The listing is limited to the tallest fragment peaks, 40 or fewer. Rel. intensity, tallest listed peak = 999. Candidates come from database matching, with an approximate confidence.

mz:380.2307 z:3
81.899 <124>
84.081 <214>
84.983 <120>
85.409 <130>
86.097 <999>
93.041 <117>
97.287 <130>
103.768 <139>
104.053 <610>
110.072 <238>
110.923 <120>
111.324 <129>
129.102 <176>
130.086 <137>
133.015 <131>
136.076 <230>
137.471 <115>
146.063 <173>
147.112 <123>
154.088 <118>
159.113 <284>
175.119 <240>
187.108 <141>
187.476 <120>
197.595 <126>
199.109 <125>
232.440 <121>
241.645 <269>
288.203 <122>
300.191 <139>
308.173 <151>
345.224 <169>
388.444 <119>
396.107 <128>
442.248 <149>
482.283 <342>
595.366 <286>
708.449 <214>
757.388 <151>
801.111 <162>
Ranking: {"MSVLLLHGIR": "very high, 99%"}
Modified residues: none; Monoisotopic mass: 1137.6692 Da; Share of listed intensity explained: 54%; Backbone bonds with an ion: 6 of 9; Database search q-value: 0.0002; Protein: Putative protein-lysine deacylase ABHD14B (ABHD14B, A0A671W9Q2); Residues: 34-43; Protein's organism: Sparus aurata; Precursor neutral mass: 1137.670 Da; Residues the ladder does not order: M1-L4
Fragment ions:
* 86.097 = imm L/I
* 104.053 = imm M
* 110.072 = imm H
* 159.113 = int(SV-CO)
* 175.119 = y1
* 187.108 = int(SV)
* 241.645 = y4(2+)
* 288.203 = y2
* 300.191 = int(SVL)
* 308.173 = int(LHG)
* 345.224 = y3
* 482.283 = y4
* 595.366 = y5
* 708.449 = y6

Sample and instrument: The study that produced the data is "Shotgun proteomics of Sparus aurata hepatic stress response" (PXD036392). The analysed material came from Sparus aurata. Sample details: material: liver; trial: net handling; time: 45 days. The protease used was trypsin. Note that the instrument was Q Exactive.